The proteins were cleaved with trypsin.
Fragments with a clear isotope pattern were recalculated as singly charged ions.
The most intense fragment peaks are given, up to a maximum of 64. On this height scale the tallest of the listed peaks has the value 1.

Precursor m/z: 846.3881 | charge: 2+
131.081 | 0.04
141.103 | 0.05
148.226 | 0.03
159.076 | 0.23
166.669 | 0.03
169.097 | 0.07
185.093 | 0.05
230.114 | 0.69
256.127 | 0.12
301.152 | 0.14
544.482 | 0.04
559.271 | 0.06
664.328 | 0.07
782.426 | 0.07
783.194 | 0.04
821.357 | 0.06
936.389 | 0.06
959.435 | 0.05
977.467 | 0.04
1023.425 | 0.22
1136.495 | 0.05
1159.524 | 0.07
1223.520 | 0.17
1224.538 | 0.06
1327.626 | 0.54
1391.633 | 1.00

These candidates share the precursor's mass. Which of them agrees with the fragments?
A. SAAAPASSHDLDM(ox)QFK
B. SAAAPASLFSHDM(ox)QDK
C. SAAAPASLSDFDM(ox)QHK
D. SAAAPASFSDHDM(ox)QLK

Choice C, SAAAPASLSDFDM(ox)QHK. How many b and y ions does each candidate match? 6 for A, 7 for B, 10 for C and 6 for D.

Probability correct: 95%
Identified fragments: 131.08 a2+, 141.10 internal-AP-CO, 159.08 b2+, 169.10 internal-AP, 230.11 b3+, 256.13 internal-PAS, 301.15 b4+, 559.27 y4+, 821.36 y6+, 936.39 y7+, 1023.43 y8+, 1136.50 y9+, 1223.52 y10+, 1327.63 y12-CH4SO+, 1391.63 y12+